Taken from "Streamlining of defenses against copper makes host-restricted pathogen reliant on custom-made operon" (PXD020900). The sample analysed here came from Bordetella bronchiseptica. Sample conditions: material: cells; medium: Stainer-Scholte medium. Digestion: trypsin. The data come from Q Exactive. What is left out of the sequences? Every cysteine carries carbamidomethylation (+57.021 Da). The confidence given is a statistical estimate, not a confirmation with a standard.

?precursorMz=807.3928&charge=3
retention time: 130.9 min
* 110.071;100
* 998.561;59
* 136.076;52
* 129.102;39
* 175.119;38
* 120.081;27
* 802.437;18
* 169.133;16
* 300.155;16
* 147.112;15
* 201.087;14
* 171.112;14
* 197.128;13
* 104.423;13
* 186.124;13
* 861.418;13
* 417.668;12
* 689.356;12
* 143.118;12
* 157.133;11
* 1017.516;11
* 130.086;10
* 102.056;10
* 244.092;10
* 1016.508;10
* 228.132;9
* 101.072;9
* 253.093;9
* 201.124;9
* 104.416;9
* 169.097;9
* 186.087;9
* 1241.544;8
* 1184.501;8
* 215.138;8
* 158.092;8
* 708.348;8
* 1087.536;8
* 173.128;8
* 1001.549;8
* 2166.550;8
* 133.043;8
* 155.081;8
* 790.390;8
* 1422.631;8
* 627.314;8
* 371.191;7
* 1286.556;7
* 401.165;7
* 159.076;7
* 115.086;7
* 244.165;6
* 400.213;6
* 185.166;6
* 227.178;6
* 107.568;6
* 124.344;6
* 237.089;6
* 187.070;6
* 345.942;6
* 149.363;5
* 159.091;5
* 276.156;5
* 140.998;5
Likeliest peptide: DRGAGAVYAYCTHPVLSGGAIER (strong)
Mass error: -5.7 ppm | Intensity explained: 54% | Precursor neutral mass: 2419.157 Da
What each peak is: [(102.056, "imm. E"), (110.071, "imm. H"), (133.043, "imm. C(cam)"), (136.076, "imm. Y"), (143.118, "int. AV-CO"), (158.092, "y1-NH3"), (169.133, "int. PV-CO"), (171.112, "int. AV"), (173.128, "int. LS-CO"), (175.119, "y1"), (186.087, "int. GAG"), (197.128, "int. PV"), (201.124, "int. LS"), (228.132, "int. GAV"), (371.191, "int. GAIE"), (400.213, "y3-NH3"), (627.314, "b7"), (689.356, "y7"), (790.390, "b8"), (802.437, "y8"), (861.418, "b9"), (998.561, "y10"), (1184.501, "b11"), (1422.631, "b13")]